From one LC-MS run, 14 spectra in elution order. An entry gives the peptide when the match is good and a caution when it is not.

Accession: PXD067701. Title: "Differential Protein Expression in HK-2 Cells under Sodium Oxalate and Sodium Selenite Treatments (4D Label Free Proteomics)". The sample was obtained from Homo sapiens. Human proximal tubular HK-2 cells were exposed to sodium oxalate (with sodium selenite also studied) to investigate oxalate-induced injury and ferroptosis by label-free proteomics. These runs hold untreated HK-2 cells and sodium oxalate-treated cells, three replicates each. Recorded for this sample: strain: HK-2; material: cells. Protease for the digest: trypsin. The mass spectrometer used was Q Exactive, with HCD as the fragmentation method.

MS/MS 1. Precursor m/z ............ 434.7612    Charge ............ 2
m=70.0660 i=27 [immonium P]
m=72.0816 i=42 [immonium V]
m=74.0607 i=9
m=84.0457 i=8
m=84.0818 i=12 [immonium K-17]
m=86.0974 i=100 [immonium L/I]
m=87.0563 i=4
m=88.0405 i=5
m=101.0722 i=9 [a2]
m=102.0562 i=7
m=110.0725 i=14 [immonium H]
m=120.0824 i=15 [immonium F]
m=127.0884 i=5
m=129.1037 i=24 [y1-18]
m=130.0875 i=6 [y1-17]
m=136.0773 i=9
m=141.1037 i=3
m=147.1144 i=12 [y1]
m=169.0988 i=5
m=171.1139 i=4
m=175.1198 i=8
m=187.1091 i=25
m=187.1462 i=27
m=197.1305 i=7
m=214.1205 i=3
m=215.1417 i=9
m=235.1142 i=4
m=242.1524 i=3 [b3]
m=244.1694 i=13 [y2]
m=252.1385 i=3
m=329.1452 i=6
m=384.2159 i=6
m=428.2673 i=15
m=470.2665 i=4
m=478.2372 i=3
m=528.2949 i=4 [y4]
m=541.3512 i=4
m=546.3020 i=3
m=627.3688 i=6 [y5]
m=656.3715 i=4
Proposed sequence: GAIVFHPK
Certainty: 0.50
Next best: something unlisted (confidence 0.50)

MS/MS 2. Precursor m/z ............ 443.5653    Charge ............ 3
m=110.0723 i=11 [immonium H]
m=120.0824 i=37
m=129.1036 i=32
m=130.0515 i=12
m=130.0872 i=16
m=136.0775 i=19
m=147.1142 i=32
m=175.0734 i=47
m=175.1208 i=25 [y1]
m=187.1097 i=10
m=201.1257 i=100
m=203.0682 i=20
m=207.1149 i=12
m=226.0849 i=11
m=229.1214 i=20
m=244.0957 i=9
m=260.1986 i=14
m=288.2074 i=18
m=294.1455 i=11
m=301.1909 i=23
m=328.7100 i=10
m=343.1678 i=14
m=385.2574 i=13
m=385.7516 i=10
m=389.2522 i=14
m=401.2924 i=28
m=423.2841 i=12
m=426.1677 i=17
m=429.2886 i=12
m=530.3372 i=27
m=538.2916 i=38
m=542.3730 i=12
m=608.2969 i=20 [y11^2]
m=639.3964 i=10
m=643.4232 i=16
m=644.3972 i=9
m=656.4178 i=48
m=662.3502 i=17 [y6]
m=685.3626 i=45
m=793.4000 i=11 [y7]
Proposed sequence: LGLDHMASSIER
Certainty: 0.65
Next best: something unlisted (confidence 0.35)

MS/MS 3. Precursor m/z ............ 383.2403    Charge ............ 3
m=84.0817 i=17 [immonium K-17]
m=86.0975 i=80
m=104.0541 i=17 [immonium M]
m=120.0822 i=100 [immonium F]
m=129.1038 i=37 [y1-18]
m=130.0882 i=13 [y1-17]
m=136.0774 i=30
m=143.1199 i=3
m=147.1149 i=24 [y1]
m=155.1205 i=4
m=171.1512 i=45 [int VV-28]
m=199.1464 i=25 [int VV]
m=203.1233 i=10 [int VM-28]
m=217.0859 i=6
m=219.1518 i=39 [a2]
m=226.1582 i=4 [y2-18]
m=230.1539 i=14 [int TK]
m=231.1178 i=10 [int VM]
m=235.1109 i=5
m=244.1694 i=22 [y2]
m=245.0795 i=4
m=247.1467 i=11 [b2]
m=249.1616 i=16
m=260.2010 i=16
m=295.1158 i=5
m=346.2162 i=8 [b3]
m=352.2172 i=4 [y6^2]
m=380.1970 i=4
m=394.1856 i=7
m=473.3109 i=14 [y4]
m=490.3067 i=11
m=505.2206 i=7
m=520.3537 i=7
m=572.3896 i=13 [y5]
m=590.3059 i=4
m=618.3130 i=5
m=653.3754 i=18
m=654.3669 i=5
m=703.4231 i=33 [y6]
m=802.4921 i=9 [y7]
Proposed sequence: FVVVMVTKPK
Certainty: 0.99

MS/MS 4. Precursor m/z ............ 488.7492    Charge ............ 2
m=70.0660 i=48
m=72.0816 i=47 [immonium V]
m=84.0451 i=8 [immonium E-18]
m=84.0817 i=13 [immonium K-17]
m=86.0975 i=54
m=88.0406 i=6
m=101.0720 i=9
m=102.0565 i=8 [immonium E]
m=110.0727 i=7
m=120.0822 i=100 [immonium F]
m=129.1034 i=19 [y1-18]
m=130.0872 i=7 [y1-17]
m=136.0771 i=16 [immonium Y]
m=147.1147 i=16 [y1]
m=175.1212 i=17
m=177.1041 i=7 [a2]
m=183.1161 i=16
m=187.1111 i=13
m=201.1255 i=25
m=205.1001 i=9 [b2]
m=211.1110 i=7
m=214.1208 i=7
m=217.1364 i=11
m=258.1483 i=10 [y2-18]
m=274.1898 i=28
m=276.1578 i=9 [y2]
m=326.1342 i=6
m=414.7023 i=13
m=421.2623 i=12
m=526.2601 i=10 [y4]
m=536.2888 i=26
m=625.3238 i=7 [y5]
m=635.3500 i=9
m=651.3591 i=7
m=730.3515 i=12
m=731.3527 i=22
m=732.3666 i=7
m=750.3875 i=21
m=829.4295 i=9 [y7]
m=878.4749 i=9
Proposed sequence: FGFVSYEK
Certainty: 0.85
Next best: something unlisted (confidence 0.15)

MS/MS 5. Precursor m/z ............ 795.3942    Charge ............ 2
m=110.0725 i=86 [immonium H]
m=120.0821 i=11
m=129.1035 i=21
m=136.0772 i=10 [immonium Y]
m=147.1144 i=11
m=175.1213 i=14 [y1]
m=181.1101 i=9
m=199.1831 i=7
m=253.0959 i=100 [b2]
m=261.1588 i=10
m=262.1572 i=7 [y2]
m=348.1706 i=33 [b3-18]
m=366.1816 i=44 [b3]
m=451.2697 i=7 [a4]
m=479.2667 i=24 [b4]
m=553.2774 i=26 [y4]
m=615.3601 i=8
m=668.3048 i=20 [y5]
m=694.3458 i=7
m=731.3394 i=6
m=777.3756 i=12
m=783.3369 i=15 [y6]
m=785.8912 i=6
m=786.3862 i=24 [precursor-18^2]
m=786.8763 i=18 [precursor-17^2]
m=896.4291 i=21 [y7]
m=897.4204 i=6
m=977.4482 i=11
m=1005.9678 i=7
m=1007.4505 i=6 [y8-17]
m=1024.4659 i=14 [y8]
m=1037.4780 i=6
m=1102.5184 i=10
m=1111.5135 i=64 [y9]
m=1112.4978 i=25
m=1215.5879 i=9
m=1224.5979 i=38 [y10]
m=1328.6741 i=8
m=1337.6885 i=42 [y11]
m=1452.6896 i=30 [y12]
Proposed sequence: HDLLSQLDDQYSR
Certainty: 0.99

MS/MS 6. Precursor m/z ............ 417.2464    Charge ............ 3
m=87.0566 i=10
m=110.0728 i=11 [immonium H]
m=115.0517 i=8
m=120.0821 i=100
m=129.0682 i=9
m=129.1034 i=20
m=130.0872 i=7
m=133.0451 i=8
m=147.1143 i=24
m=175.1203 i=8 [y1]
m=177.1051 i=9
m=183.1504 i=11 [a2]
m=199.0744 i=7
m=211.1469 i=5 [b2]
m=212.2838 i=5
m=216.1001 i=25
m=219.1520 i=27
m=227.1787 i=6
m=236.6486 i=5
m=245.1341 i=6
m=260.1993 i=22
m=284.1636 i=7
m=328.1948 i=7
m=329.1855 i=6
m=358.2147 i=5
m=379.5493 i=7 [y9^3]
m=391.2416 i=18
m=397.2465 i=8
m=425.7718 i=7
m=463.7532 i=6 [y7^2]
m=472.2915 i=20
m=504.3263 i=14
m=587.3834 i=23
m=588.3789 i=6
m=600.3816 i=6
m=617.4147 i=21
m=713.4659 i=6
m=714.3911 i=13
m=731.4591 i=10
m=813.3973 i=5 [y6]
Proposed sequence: LPILVHC(+57.02)LER
Certainty: 0.55
Next best: KQKSSWLMLK via the M+1 peak (confidence 0.05); something unlisted (confidence 0.40)

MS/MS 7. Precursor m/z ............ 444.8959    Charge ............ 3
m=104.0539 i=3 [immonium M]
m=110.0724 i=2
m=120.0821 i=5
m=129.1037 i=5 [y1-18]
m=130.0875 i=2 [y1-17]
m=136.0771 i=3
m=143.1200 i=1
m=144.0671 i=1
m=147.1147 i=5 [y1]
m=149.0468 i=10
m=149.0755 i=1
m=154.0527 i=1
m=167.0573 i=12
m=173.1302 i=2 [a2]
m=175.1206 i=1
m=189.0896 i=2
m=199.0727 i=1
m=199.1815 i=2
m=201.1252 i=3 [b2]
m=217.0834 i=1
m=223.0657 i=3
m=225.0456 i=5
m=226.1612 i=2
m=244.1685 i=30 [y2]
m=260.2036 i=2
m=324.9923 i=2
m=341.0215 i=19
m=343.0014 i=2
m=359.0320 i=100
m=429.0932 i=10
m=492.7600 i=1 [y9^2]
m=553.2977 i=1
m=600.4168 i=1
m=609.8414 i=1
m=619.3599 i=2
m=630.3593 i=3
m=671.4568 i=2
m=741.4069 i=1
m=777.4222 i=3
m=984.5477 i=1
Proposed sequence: LSM(+15.99)EDSKSPPPK via the M+1 peak
Certainty: 0.40
Next best: something unlisted (confidence 0.60)

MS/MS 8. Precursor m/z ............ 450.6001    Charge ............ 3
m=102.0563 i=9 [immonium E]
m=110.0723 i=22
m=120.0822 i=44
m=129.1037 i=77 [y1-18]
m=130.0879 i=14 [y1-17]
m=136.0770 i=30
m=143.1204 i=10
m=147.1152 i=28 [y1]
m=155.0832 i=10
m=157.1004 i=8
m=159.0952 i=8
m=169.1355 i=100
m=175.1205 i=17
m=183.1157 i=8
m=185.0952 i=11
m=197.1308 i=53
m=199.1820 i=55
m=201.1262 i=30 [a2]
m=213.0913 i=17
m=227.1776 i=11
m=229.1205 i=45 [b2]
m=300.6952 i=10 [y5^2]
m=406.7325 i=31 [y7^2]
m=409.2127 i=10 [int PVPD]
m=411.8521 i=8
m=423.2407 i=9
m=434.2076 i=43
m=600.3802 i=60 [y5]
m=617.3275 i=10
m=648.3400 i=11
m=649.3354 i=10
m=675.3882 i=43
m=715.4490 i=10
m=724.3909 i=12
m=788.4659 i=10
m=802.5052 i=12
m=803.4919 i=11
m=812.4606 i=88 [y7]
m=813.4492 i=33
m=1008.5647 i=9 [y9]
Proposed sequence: LDIPVPDPVKEK
Certainty: 0.85
Next best: something unlisted (confidence 0.15)

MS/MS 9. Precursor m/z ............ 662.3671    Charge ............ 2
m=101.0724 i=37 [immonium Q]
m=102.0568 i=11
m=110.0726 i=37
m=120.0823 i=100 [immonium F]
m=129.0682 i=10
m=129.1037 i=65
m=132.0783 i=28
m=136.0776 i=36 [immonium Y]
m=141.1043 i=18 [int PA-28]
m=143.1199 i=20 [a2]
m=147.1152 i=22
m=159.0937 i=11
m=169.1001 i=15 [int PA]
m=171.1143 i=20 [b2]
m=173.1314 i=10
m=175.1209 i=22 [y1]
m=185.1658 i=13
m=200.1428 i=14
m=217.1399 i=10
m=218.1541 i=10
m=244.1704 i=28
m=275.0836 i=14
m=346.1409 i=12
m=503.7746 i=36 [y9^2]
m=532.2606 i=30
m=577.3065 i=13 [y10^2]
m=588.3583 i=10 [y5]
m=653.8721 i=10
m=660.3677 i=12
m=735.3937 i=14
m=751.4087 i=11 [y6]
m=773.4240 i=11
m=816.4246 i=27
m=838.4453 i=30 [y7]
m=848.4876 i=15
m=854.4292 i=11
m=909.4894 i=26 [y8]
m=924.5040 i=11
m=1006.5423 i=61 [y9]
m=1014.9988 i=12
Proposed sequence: GIFPASYVQVSR
Certainty: 0.99

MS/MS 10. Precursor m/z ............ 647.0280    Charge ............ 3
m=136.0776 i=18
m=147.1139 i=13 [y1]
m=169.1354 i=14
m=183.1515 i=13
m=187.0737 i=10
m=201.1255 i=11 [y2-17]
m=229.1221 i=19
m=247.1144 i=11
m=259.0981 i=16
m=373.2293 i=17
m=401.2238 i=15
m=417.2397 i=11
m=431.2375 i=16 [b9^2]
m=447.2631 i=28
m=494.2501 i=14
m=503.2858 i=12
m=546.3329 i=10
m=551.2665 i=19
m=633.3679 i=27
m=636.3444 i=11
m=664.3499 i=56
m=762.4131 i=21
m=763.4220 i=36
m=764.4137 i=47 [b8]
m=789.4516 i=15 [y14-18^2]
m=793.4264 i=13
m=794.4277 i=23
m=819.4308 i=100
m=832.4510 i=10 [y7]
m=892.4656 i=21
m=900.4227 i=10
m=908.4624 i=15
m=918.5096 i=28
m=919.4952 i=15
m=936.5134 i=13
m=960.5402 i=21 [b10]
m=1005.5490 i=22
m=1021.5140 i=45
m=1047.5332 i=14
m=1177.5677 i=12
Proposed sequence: GGQTHLGLPVFNTVK(+43.01)EAK
Certainty: 0.20
Next best: GGQTHLGLPVFNTVKEAK(+43.01) (confidence 0.15); something unlisted (confidence 0.65)

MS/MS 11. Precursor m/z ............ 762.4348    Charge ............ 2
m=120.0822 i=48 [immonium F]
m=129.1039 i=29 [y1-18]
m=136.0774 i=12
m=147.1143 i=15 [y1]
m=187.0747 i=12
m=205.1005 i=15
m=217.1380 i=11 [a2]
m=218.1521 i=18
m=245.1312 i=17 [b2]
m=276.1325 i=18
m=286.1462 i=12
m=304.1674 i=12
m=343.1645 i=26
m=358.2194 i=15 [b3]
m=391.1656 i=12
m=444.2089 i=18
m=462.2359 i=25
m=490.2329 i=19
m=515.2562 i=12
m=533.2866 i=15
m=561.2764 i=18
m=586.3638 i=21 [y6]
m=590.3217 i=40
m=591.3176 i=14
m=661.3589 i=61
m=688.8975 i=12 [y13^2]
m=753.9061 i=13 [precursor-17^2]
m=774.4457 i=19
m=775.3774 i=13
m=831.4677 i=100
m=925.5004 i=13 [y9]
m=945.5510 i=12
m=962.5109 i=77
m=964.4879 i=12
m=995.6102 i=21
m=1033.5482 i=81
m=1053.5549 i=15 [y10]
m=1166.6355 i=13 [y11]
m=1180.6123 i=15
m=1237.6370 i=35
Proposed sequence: FPLIQAMHPTLAGK
Certainty: 0.99

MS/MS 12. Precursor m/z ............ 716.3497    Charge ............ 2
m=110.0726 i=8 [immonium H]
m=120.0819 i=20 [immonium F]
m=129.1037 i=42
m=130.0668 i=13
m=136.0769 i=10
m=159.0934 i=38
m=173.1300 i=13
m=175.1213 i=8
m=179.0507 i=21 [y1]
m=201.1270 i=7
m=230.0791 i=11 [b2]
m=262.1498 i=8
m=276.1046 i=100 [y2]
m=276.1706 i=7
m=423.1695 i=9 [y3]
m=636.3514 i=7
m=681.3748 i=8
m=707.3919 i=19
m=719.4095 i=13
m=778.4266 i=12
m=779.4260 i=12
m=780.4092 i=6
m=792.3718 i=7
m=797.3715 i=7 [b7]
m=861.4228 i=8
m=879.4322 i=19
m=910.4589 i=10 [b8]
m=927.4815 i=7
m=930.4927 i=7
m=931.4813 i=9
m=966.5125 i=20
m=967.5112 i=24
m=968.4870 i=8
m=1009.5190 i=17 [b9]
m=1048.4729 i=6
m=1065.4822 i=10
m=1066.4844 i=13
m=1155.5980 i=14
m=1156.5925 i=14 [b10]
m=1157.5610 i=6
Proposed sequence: DNVPFHSLVFPC(+57.02)
Certainty: 0.98

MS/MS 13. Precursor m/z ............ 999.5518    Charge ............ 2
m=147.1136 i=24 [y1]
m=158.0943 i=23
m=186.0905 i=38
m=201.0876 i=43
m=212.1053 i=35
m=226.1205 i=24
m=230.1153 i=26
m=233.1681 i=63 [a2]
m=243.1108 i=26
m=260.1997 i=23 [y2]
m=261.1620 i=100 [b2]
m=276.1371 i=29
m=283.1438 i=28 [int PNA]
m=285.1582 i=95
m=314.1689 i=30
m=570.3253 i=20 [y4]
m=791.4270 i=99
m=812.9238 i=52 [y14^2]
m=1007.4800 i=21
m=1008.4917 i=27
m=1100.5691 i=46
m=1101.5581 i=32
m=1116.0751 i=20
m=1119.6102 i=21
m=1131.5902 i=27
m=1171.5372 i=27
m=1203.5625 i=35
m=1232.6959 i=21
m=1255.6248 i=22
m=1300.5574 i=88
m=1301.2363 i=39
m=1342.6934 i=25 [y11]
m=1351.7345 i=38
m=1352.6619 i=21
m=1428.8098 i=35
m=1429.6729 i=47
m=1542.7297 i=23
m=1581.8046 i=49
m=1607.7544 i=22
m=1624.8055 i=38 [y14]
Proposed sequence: FLIPNASQAESK(+43.01)VFYLK
Certainty: 0.35
Next best: something unlisted (confidence 0.65)

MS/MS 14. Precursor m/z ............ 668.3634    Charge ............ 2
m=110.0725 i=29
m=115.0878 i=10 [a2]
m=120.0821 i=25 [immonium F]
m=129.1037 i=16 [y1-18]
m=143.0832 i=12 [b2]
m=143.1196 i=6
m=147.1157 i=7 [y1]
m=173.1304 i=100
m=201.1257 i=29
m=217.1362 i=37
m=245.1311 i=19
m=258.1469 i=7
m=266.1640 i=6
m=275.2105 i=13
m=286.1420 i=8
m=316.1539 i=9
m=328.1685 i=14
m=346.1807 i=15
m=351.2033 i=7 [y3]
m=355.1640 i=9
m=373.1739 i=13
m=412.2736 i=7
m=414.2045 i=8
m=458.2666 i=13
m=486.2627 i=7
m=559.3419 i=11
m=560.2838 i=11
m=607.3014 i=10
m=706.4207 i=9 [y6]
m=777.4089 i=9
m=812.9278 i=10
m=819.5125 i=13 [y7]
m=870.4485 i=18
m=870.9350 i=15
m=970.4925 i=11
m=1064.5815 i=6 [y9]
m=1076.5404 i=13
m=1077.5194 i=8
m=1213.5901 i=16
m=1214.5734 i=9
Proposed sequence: AAENMLEILGFK
Certainty: 0.90